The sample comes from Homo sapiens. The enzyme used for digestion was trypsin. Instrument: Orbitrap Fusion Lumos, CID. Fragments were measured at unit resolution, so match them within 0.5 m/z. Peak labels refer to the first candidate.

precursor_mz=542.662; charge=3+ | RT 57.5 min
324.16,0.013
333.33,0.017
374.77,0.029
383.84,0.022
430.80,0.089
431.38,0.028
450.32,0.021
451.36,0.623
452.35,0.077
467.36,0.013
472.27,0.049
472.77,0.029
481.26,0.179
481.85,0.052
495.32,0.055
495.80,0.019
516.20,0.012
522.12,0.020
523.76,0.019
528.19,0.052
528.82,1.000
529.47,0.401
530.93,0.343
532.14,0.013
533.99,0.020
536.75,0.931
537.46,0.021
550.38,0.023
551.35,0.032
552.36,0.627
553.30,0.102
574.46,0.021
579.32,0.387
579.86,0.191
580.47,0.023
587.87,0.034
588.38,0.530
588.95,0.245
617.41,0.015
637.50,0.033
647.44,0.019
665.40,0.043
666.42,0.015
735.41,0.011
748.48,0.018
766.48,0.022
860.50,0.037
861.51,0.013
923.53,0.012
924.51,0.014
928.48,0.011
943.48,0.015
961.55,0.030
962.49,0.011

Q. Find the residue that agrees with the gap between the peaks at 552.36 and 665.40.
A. That is a gap of 113.04, so it matches leucine or isoleucine (L/I) (residue mass 113.08).

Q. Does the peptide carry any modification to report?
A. Yes, specifically a TMTpro tag on the N-terminus and a TMTpro tag on K9.

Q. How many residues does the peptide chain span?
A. Peptide length = 9 residues.

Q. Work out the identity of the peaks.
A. 374.77 [y4-H2O++]; 383.84 [y4++]; 430.80 [b5++]; 451.36 [y1+]; 452.35 [y1+ iso1]; 472.27 [b6-H2O++]; 481.26 [b6++]; 528.82 [b7-H2O++]; 536.75 [p-H2O+++]; 552.36 [y2+]; 553.30 [y2+ iso1]; 579.32 [b8-H2O++]; 588.38 [b8++]; 665.40 [y3+]; 666.42 [y3+ iso1]; 766.48 [y4+]; 860.50 [b5+]; 861.51 [b5+ iso1]; 961.55 [b6+]; 962.49 [b6+ iso1]

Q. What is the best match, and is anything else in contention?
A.
1. [TMTpro]-AQLNETLTK[TMTpro] [99%]

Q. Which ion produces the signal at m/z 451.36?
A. m/z 451.36 is due to y1+, that is, the last residue (K), charge 1+.

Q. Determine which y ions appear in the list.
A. y1, y2, y3 and y4.

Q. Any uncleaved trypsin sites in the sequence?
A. Zero missed sites.

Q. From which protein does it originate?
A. Kinectin (KTN1, Q86UP2), residues 1260 to 1268.